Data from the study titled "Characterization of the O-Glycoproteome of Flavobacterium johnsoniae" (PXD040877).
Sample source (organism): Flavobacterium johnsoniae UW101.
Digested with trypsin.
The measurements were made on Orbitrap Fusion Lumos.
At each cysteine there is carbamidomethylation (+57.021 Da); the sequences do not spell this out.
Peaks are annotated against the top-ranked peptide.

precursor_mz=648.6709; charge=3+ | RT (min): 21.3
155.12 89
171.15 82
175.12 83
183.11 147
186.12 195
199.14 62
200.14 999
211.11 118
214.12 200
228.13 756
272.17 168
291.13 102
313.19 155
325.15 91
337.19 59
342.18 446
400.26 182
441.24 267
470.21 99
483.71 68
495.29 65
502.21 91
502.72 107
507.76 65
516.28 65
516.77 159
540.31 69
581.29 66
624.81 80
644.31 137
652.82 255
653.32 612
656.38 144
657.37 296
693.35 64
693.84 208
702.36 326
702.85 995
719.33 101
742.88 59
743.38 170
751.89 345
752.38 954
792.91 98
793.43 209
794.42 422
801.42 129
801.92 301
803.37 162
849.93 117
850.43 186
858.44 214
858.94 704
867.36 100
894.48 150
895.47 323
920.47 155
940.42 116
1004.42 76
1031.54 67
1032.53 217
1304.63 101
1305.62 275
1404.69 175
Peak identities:
ion	m/z
y1+	175.12
y2+	272.17
y3+	400.26
y6+	657.37
y7+	794.42
y8+	895.47
y9+	1032.53
y9++	516.77
y10++	581.29
y11++	624.81
y12+	1305.62
y12++	653.32
y13+	1404.69
y13++	702.85
y14++	752.38
y15++	801.92
y16++	858.94
b2+	228.13
b3+	342.18
b4+	441.24
b5+	540.31
y9-H2O++	507.76
y12-H2O++	644.31
y13-H2O++	693.84
y14-H2O++	743.38
y15-H2O++	792.91
y16-H2O++	849.93
y16-NH3++	850.43
b2-NH3+	211.11
b3-NH3+	325.15
a2+	200.14
VV-CO internal	171.15
NV-CO internal	186.12
VV internal	199.14
NV internal	214.12
NVV internal	313.19
Call: NLNVVVGSEHTHGAQ[Deamidated]KPR
Match confidence: 0.95
Runners-up: none found
Elemental formula: C82H134N28O27
Monoisotopic mass: 1942.9973 Da
Precursor error: -3.3 ppm
Intensity explained: 74%
Bonds covered: 14 of 17
Measured neutral mass: 1942.991 Da
Order not fixed by the main ion series: N1-L2, G13-Q15